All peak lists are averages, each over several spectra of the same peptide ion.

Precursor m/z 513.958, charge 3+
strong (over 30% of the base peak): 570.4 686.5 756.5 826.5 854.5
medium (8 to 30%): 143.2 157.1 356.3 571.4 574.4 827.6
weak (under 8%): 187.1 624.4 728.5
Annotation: 686.5: y7, 570.4: b5, 854.5: b8, 624.4: b6-NH3, 356.3: a3, 571.4: b5 13C
Plausible peptides: {"RINGEANVIAVNAAK": 0.60}

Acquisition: Species: Zea mays. Tandem mass spectra were obtained by HCD. Expect fragment mass errors of up to 0.5 m/z.